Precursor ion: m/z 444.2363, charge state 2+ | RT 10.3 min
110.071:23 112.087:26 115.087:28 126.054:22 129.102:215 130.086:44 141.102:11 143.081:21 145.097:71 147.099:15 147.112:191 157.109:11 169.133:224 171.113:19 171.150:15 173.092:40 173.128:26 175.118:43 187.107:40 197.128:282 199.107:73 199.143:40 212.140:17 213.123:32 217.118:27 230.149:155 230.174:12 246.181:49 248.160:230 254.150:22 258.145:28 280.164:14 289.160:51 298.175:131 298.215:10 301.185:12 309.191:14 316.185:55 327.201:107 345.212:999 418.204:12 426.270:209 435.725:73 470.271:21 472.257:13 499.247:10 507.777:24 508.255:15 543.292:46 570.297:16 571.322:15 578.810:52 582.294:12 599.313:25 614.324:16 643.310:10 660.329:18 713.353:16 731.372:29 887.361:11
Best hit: RALEENR (0.90)
Modifications: none
Monoisotopic mass: 886.4621 Da
Precursor error: -4.5 ppm
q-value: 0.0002
Taxon: Homo sapiens
Neutral mass: 886.458 Da
Peak annotations: 175.118 y1; 289.160 y2; 418.204 y3; 660.329 y5; 731.372 y6; 470.271 b4; 599.313 b5; 713.353 b6; 157.109 y1-H2O; 435.725 precursor-NH3²⁺; 112.087 immonium R-NH3

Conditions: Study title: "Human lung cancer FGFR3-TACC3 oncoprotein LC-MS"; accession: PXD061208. This sample is of Homo sapiens origin. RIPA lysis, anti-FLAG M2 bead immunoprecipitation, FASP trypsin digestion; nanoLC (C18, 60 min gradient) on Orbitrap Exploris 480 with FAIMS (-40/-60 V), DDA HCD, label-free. Sample conditions: strain: A549; material: cell lysate immunoprecipitate; genotype: FGFR3 overexpression; extract: anti-FLAG immunoprecipitation. Protease used: trypsin. Spectra from Orbitrap Exploris 480, fragmentation method HCD.